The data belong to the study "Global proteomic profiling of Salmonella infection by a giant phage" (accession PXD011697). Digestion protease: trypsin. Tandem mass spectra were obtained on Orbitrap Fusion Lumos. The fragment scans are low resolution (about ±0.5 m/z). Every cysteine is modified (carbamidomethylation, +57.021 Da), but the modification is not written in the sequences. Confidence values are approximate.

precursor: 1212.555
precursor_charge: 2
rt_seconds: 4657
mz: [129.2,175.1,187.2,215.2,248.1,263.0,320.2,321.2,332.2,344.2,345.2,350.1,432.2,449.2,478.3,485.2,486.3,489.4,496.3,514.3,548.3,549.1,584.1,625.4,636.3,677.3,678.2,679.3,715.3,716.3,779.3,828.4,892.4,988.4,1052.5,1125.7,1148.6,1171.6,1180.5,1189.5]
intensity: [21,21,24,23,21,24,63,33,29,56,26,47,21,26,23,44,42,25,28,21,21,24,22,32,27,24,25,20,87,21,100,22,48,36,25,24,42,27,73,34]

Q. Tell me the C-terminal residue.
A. Lysine, symbol K.

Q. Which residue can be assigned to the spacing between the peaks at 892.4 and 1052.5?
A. Difference 160.1, in line with cysteine (C) with carbamidomethylation (residue mass 160.0).

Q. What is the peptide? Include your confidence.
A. FDSVSM[+15.9949]YYLLHCLPGEM[+15.9949]TTK (very likely, 90%)

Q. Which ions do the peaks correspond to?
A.
  248.1 y2
  496.3 y4
  625.4 y5
  779.3 y7
  892.4 y8
  1052.5 y9
  1189.5 y10
  988.4 y16++
  263.0 b2
  350.1 b3
  449.2 b4
  129.2 y1-H2O
  478.3 y4-H2O
  1171.6 y10-H2O
  828.4 b7-H2O
  332.2 y3-NH3 or b3-H2O

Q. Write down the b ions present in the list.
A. b2, b3 and b4.